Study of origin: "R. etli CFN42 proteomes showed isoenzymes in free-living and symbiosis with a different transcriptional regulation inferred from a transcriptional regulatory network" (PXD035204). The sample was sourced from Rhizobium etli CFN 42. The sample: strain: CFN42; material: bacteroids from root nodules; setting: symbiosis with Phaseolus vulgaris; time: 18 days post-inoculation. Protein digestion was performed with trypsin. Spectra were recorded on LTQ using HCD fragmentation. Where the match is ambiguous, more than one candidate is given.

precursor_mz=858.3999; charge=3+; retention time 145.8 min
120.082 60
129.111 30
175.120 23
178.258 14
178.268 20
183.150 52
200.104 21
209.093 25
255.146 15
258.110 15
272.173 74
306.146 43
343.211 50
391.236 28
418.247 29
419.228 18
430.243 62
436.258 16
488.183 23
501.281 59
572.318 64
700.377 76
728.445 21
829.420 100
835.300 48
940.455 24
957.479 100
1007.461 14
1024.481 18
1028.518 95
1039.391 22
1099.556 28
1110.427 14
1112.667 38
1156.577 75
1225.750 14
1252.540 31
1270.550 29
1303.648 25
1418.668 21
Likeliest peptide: QPPLPSGMDTMDFGAAQEQAASAPR - 99%
Molecular formula: C108H169N31O38S2
Mass error: +3.6 ppm
Backbone bonds with an ion: 16 of 24
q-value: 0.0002
Source protein: Monophenol monooxygenase protein (RHE_PD00076, Q8KIL0)
Location: 476-500
Organism: Rhizobium etli
Neutral mass: 2572.178 Da
Peak assignments: 120.08 (Imm-F), 175.12 (y1), 200.10 (internal AQ), 209.09 (b2-NH3), 255.15 (y2-NH3), 258.11 (internal QE), 272.17 (y2), 306.15 (b3-NH3), 343.21 (y3), 418.25 (b4-H2O), 419.23 (b4-NH3), 430.24 (y4), 436.26 (b4), 488.18 (internal PSGMD), 501.28 (y5), 572.32 (y6), 700.38 (y7), 829.42 (y8), 940.46 (y9-NH3), 957.48 (y9), 1007.46 (b10-NH3), 1024.48 (b10), 1028.52 (y10), 1099.56 (y11), 1156.58 (y12), 1252.54 (b12-H2O), 1270.55 (b12), 1303.65 (y13), 1418.67 (y14)